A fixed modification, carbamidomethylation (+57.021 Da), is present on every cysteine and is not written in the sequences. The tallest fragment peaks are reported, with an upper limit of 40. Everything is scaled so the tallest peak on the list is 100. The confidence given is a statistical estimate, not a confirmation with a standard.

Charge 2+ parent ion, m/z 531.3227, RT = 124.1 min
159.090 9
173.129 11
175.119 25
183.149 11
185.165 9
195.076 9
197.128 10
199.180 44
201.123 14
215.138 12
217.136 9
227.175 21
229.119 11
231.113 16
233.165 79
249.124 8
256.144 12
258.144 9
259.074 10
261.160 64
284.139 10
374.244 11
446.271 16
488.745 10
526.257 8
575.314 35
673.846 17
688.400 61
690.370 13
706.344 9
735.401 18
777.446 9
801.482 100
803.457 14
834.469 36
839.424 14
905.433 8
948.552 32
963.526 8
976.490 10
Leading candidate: IFLLETGLR
P(correct): 99%
Formula: C50H84N12O13
Precursor error: +2.6 ppm
Intensity explained: 59%
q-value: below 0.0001
Species: Aquifex aeolicus
Measured neutral mass: 1060.631 Da
Order not fixed by the main ion series: T6-L8
Peak assignments: y7 at 801.482 | a2 at 233.165 | b2 at 261.160 | y6 at 688.400 | int(LL-CO) at 199.180 | y5 at 575.314 | y8 at 948.552 | y1 at 175.119 | int(LL) at 227.175 | y4 at 446.271 | b3 at 374.244

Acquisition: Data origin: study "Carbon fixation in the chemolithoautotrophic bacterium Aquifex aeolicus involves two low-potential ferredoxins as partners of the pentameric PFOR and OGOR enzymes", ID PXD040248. Derived from Aquifex aeolicus. The proteins were cleaved with trypsin. How were the spectra acquired? On Q Exactive, using HCD.